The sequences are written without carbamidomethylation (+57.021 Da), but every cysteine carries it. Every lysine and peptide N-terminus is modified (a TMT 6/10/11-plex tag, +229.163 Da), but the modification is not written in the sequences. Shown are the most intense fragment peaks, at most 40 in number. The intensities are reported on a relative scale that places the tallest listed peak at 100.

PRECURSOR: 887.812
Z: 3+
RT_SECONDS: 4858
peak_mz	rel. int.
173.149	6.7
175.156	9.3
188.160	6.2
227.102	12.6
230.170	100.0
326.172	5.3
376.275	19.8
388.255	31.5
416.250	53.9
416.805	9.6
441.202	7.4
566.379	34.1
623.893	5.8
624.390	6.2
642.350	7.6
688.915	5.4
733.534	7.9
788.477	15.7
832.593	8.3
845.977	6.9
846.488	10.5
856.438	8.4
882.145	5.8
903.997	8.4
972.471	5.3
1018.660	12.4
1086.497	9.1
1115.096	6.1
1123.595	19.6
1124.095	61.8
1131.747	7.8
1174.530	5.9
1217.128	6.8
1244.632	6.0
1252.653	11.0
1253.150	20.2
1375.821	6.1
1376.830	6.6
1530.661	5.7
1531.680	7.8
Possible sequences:
1. WPEVDDDSIEDLGEVKK, probability 99%
PTMs: only the fixed ones
Explained intensity: 70%
Measured neutral mass: 2660.414 Da
Identified fragments: 227.102 int(PE), 230.170 whole tag, 326.172 int(PEV), 376.275 y1+, 388.255 a1+, 416.250 b1+, 416.805 y3++, 566.379 y6++, 623.893 y7++, 624.390 y7++ isotope, 642.350 b3+, 733.534 y2+, 788.477 y10++, 832.593 y3+, 845.977 y11++, 856.438 b5+, 882.145 precursor-NH3+++, 1018.660 y5+, 1086.497 b7+, 1115.096 y16-NH3++, 1123.595 y16++, 1131.747 y6+, 1375.821 y8+, 1376.830 y8+ isotope, 1530.661 b11+

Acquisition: Species listed for the study: Homo sapiens and Mus musculus. Sample conditions: method: TMT isobaric labelling, high pH reversed-phase fractionation, nanoLC-MS/MS DDA; fraction: fraction 10. Proteins were digested with trypsin. Fragmentation was done with HCD.